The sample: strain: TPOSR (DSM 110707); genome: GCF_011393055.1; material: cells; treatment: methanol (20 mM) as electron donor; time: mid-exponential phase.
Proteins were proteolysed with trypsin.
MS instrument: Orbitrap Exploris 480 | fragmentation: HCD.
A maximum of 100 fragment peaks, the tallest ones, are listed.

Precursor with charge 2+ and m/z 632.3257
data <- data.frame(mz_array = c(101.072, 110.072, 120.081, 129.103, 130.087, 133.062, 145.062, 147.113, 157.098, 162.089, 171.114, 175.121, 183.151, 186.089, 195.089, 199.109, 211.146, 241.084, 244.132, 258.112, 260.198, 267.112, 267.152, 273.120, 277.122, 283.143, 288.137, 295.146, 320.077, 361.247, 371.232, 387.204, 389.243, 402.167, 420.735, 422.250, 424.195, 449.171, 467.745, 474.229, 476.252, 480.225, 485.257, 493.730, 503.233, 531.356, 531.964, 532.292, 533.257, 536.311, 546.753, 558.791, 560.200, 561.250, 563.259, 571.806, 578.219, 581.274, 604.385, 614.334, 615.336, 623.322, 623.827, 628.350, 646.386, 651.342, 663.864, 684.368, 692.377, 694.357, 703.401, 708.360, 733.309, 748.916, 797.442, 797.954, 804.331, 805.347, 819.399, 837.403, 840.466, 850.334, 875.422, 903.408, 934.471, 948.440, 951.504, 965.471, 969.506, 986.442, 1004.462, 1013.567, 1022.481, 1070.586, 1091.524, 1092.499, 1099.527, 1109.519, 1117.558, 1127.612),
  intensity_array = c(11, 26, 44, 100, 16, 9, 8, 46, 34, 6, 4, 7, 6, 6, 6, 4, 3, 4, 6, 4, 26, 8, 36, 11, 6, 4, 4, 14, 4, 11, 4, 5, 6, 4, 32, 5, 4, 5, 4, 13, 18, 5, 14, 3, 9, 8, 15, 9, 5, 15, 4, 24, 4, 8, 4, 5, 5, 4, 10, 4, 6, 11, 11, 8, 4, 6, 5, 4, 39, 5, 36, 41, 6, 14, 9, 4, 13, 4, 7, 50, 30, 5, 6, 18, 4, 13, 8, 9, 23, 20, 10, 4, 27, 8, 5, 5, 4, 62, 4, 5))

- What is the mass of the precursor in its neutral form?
  1262.637 Da. Working: subtract the proton mass 1.00728 from the m/z, then multiply by 2.

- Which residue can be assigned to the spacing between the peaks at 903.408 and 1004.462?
  Spacing 101.054 -> threonine (T), residue mass 101.048.

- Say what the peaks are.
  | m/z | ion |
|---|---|
| 110.072 | immonium H |
| 120.081 | immonium F |
| 129.103 | y1-H2O |
| 130.087 | y1-NH3 |
| 147.113 | y1 |
| 260.198 | y2 |
| 267.152 | a2 |
| 295.146 | b2 |
| 361.247 | y3 |
| 420.735 | y8++ |
| 424.195 | b3 |
| 476.252 | y9-H2O++ |
| 485.257 | y9++ |
| 493.730 | b9-H2O++ |
| 531.356 | y5 |
| 533.257 | a4 |
| 558.791 | y10++ |
| 561.250 | b4 |
| 623.322 | prec-H2O++ |
| 623.827 | prec-H2O++ M+1 |
| 646.386 | y6 |
| 703.401 | y7 |
| 733.309 | b6 |
| 804.331 | b7 |
| 840.466 | y8 |
| 903.408 | b8 |
| 951.504 | y9-H2O |
| 969.506 | y9 |
| 986.442 | b9-H2O |
| 1004.462 | b9 |
| 1099.527 | b10-H2O |

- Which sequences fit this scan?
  {"FFEHGDAVTLK": "confident"}